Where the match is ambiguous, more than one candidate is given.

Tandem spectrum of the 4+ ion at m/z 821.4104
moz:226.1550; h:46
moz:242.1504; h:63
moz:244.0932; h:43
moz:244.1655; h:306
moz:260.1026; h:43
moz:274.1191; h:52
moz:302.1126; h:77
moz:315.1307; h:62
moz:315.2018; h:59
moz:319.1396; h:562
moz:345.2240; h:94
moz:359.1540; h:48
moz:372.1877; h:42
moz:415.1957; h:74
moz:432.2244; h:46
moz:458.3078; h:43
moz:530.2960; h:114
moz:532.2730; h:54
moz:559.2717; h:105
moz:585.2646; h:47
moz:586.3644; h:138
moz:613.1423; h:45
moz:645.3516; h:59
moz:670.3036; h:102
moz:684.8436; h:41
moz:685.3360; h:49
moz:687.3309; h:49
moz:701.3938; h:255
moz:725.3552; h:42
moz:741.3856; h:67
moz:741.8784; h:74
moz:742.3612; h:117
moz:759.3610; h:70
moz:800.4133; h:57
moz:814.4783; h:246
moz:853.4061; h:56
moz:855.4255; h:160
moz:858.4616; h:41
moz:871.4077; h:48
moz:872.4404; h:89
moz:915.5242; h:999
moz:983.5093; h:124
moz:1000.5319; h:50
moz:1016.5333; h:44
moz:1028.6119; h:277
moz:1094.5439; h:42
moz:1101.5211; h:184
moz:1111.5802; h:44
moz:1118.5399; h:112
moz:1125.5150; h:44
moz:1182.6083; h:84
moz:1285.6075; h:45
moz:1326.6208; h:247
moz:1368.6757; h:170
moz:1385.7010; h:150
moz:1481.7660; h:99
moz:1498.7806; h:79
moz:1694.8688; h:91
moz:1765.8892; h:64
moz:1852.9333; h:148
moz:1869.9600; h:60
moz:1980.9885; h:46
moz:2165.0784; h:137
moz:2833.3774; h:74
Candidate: no reliable match

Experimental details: The sample is from Saccharomyces cerevisiae. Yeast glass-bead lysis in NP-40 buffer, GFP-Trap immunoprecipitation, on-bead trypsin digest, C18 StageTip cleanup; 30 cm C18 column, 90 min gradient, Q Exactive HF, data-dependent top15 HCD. Sample details: material: cell lysate; extract: GFP-Trap immunoprecipitate. Digestion of the proteins employed trypsin. The instrument in this experiment was Q Exactive HF. Charge deconvolution was applied to those fragments whose charge was readable.